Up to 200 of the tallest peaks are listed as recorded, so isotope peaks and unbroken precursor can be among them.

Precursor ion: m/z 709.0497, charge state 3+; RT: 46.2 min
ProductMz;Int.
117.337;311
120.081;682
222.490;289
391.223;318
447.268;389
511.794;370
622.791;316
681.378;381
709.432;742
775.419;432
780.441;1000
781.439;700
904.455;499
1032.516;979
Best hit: ARDPGLAVIEAGAEAMDVLAR
Reliability: fairly confident
Modifications: none; Molecular formula: C90H153N27O30S; Calculated mass: 2124.0997 Da; Error: +12.9 ppm; Matched intensity: 64%
Marked peaks: 447.268 = b9²⁺, 511.794 = b10²⁺, 681.378 = b7, 775.419 = y7, 780.441 = b8, 781.439 = b8 13C, 904.455 = y8, 1032.516 = y10

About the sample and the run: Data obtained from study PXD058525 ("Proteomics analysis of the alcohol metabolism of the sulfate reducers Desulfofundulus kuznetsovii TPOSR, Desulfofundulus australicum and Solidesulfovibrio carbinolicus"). The sample: material: cells; genotype: wild type; treatment: electron donor: ethanol; dose: 20 mM; medium: sulfate basal medium with cobalt and vitamin B12; time: mid-exponential phase. Digestion enzyme: trypsin. Instrument: Orbitrap Exploris 480; fragmentation: HCD.